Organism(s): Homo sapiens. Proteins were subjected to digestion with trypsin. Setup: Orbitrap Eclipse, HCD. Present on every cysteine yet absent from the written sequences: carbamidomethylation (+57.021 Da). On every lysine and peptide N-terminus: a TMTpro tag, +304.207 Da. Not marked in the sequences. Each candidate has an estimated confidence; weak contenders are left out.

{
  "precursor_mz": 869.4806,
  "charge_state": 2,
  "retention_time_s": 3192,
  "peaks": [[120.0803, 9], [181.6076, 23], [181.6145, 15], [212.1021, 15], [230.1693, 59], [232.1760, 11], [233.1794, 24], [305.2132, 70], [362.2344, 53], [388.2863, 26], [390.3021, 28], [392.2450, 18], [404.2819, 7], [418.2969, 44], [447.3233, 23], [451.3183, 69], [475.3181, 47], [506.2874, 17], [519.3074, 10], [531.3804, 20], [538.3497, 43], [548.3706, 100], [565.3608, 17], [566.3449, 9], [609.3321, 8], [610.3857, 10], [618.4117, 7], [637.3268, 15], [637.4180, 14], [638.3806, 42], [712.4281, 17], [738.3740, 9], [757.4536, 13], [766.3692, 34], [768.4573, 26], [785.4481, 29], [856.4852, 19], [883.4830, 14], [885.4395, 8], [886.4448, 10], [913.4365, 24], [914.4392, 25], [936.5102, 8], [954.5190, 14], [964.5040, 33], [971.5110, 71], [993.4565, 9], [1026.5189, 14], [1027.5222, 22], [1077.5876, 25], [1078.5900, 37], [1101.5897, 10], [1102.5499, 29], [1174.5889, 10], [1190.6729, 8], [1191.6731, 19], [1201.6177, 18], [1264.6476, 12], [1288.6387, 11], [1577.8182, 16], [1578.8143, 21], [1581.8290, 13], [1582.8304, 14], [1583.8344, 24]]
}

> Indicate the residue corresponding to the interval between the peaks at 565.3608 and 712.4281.
The residue matching the gap of 147.0673 is phenylalanine (F), residue mass 147.0684.

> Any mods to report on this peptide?
No, none to report.

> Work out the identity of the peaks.
F immonium 120.0803, whole tag 305.2132, b1 392.2450, y1 451.3183, b2 506.2874, y2 565.3608, a3 609.3321, b3 637.3268, y3 712.4281, a4 738.3740, b4 766.3692, a5 885.4395, b5 913.4365, b5 M+1 914.4392, b6 1026.5189

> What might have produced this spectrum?
1. SNMEFLFNK | 0.90

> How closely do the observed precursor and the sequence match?
From the calculated m/z, 869.4781, an error of +2.9 ppm follows.